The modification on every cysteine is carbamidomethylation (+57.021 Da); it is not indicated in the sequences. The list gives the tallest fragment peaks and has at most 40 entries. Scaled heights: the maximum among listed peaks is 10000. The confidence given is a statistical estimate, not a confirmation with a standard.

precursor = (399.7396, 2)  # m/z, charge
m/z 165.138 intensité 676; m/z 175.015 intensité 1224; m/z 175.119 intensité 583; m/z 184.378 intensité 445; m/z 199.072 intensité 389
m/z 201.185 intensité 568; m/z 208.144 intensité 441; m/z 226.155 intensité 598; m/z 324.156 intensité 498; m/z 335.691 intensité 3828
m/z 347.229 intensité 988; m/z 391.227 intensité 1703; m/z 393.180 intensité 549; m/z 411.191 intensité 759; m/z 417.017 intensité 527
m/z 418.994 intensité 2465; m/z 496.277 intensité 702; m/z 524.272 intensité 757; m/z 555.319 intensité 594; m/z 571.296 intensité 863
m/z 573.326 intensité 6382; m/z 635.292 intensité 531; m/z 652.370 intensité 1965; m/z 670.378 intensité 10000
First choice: KPPESLK
Probability: 0.95
Elemental formula: C36H63N9O11
Precursor error: -0.1 ppm
Share of listed intensity explained: 75%
Backbone bonds with an ion: 4 of 6
Species: Aquifex aeolicus
Order not fixed by the main ion series: P3-E4, S5-L6
Ions assigned:
- b2-18, 208.144
- b2, 226.155
- PPE internal, 324.156
- y6^2, 335.691
- y3, 347.229
- precursor-17^2, 391.227
- PPES internal, 411.191
- PPESL internal, 524.272
- y5-18, 555.319
- y5, 573.326
- b6, 652.370
- y6, 670.378

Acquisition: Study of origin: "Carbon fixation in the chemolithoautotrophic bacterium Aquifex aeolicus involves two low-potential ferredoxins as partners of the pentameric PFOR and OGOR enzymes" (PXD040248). The sample under study is from Aquifex aeolicus. Experimental condition: strain: VF5; material: cells; medium: SME mineral medium with thiosulfate under H2/CO2; time: late exponential phase; extract: total protein extract (5% SDS), S-Trap digestion. Digestion was done with trypsin. Instrument: Q Exactive, HCD.